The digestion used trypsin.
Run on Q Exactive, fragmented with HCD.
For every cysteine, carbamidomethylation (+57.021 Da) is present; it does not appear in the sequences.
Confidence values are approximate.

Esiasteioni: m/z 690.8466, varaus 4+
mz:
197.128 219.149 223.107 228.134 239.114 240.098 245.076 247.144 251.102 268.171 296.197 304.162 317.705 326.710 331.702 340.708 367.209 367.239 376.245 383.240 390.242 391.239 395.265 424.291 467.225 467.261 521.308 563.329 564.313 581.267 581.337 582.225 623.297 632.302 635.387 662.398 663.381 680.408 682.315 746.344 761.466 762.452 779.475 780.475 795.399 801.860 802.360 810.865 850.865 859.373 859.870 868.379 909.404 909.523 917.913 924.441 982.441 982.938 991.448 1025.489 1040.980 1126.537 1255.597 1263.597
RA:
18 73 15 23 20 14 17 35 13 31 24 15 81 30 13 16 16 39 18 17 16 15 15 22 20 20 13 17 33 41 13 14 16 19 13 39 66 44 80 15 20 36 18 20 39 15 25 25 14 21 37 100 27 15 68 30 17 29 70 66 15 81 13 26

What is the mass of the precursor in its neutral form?
(m/z − 1.00728) × 4 = 2759.357 Da.

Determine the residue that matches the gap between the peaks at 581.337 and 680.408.
Gap: 99.071 | Match: valine (V) | Residue mass: 99.068

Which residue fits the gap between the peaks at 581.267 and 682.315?
Delta = 101.048; match: threonine (T) (residue mass 101.048).

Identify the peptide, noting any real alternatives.
QQKPVVVFVDENNHTTEITNYER
Conf.: confident

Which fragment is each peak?
197.128: int(PV)
219.149: int(VF-28)
239.114: b2-18
240.098: b2-17
245.076: int(DE)
247.144: int(VF)
296.197: int(PVV)
304.162: y2
331.702: b6-18^2
340.708: b6^2
367.209: b3-18
390.242: b7^2
395.265: int(PVVV)
424.291: int(KPVV)
467.225: y3
563.329: b5-18
564.313: b5-17
581.267: y4
581.337: b5
623.297: y10-18^2
632.302: y10^2
662.398: b6-18
663.381: b6-17
680.408: b6
682.315: y5
746.344: y12^2
761.466: b7-18
762.452: b7-17
779.475: b7
795.399: y6
801.860: y13-18^2
802.360: y13-17^2
810.865: y13^2
859.373: y14-18^2
859.870: y14-17^2
868.379: y14^2
909.404: y15-17^2
909.523: b8-17
917.913: y15^2
924.441: y7
982.441: y16-18^2
982.938: y16-17^2
991.448: y16^2
1025.489: y8
1040.980: y17^2
1126.537: y9
1263.597: y10

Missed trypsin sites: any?
None were missed.

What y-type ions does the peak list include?
y2, y3, y4, y5, y6, y7, y8, y9, y10, y12, y13, y14, y15, y16 and y17.